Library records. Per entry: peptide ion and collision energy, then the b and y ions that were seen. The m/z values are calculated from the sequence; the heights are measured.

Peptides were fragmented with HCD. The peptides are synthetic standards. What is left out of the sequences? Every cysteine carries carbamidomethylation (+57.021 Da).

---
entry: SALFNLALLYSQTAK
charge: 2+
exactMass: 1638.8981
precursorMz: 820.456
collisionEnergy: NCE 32
masses: [147.113, 159.076, 218.150, 272.160, 319.198, 419.229, 447.256, 533.272, 534.288, 646.356, 697.352, 717.393, 810.436, 830.477, 923.520, 994.557, 1107.641, 1221.684, 1368.752, 1481.836]
heights: [6.0, 19.0, 7.0, 50.0, 17.0, 5.0, 12.0, 6.0, 41.0, 13.0, 60.0, 5.0, 60.0, 6.0, 64.0, 100.0, 32.0, 44.0, 20.0, 1.0]
label: ["y1", "b2", "y2", "b3", "y3", "b4", "y4", "b5", "y5", "b6", "y6", "b7", "y7", "b8", "y8", "y9", "y10", "y11", "y12", "y13"]

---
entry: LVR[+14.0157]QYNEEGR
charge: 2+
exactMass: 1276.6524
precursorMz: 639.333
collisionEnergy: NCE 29
masses: [175.119, 213.160, 232.140, 361.183, 383.277, 604.269, 767.332, 788.441, 895.390, 917.484, 1046.526, 1103.548]
heights: [18.0, 18.0, 87.0, 48.0, 15.0, 10.0, 19.0, 6.0, 49.0, 56.0, 100.0, 32.0]
label: ["y1", "b2", "y2", "y3", "b3", "y5", "y6", "b6", "y7", "b7", "b8", "b9"]

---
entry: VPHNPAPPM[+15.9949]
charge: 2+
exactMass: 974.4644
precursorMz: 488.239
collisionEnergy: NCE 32
masses: [166.053, 197.128, 263.106, 273.145, 308.664, 334.187, 357.190, 360.159, 448.230, 528.249, 545.283, 616.320, 713.373]
heights: [14.0, 2.0, 75.0, 2.0, 8.0, 9.0, 6.0, 100.0, 23.0, 3.0, 5.0, 42.0, 4.0]
label: ["y1", "b2", "y2", "b5^2+", "b6^2+", "b3", "b7^2+", "y3", "b4", "y5", "b5", "b6", "b7"]